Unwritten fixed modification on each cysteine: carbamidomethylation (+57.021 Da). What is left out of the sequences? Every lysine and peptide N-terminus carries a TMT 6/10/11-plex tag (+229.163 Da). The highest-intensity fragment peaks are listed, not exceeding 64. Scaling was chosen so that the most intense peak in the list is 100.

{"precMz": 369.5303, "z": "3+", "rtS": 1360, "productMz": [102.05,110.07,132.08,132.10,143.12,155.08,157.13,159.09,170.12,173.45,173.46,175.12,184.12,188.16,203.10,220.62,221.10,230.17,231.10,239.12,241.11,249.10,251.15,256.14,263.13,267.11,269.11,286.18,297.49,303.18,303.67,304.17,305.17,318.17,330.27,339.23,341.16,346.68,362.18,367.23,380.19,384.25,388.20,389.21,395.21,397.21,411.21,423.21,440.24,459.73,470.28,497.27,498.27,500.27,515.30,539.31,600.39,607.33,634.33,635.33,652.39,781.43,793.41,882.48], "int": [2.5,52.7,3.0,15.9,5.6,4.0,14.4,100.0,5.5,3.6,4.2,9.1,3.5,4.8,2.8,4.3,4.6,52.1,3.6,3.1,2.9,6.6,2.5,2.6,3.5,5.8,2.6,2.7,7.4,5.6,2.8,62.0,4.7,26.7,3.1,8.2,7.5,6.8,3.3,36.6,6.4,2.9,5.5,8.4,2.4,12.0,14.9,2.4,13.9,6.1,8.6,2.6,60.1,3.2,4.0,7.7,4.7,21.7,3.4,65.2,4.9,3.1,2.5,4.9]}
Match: HMHWPGI
Probability: 95%
Lower-ranked matches: none in contention
Calculated monoisotopic mass: 1105.5694 Da; Bonds covered: 6 of 6; From protein: IQ domain-containing protein N (IQCN, Q9H0B3); Position in protein: 1174-1180; Neutral mass: 1105.569 Da; Residues whose order the peaks leave open: none
Peak annotations:
* 132.10 = y1
* 286.18 = y3
* 367.23 = b1
* 184.12 = b1^2
* 498.27 = b2
* 635.33 = b3
* 318.17 = b3^2
* 411.21 = b4^2
* 459.73 = b5^2
* 339.23 = a1
* 470.28 = a2
* 607.33 = a3
* 155.08 = internal PG
* 241.11 = internal MH-CO
* 269.11 = internal MH
* 341.16 = internal WPG
* 110.07 = imm. H
* 159.09 = imm. W
* 230.17 = whole tag

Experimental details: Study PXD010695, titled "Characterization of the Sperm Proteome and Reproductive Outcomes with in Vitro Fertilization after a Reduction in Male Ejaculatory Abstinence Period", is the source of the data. The sample under study is from Homo sapiens. Sperm proteins digested with trypsin; label-free LC-MS/MS proteomics and analysis of lysine modifications (trimethyl, butyryl, propionyl, malonyl). Experimental condition: material: sperm from semen; clinical group: normal. Digested with trypsin. Spectra were acquired by HCD fragmentation; the instrument was Orbitrap Fusion.